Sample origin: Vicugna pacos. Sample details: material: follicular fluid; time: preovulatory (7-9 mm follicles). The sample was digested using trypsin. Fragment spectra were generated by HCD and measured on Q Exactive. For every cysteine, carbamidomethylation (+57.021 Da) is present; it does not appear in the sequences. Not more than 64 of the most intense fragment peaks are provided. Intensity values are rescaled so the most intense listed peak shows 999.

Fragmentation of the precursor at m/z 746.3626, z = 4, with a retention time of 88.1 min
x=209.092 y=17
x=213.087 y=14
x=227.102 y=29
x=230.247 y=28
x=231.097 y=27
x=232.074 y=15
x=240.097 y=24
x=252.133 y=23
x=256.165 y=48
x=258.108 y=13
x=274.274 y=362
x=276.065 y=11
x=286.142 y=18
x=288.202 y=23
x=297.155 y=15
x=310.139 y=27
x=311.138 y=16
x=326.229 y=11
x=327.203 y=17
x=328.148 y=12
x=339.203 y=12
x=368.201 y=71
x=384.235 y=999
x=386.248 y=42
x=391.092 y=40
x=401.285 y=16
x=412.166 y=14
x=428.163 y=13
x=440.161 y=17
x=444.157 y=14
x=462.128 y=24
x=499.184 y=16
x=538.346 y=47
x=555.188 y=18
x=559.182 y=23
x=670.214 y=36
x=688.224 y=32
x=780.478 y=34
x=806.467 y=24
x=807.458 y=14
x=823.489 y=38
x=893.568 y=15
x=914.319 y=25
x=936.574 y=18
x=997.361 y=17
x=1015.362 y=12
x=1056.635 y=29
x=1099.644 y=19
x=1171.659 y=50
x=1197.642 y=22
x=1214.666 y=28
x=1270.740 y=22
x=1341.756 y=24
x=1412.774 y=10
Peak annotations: no assignments
Leading candidate: no reliable match
Measured neutral mass: 2981.421 Da